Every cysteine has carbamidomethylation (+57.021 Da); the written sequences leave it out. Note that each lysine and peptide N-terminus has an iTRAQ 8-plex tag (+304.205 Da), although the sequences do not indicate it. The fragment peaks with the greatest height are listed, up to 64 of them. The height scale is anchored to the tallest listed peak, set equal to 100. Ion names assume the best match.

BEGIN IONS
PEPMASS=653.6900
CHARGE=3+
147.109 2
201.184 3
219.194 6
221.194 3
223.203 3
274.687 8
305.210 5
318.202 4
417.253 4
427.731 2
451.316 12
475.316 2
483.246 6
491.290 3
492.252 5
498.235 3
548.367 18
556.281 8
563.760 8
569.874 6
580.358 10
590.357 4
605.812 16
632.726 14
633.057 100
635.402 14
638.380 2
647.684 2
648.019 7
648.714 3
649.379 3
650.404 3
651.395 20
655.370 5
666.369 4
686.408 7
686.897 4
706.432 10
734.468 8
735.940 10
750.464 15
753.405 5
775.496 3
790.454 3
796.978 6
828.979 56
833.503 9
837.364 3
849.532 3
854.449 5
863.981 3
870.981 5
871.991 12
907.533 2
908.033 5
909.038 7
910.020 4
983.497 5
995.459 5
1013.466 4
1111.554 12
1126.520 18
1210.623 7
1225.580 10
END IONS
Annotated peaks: [(451.316, "y(1) +K"), (548.367, "y(2) +P"), (274.687, "y(2)^2+"), (635.402, "y(3) +S"), (318.202, "y(3)^2+"), (734.468, "y(4) +V"), (666.369, "b(3) +DVF"), (753.405, "b(4) +S"), (1126.520, "b(7) +EED"), (1225.580, "b(8) +V"), (638.380, "a(3)"), (647.684, "precursor-H2O^3+"), (305.210, "tag ion")]
Top hit: DVFSEEDVVSPK (confident, 99%)
Mods: only the fixed ones
Formula: C73[13C]14H139N19[15N]2O29
Precursor error: +1.2 ppm
Backbone bonds with an ion: 7 of 11
Protein's organism: Phaeodactylum tricornutum
Precursor neutral mass: 1958.048 Da

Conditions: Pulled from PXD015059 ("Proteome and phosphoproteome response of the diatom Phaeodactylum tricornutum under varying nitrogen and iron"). Species: Phaeodactylum tricornutum. Conditions of this sample: material: cells. The peptides come from proteins digested with trypsin. Acquisition was done on LTQ Orbitrap Velos.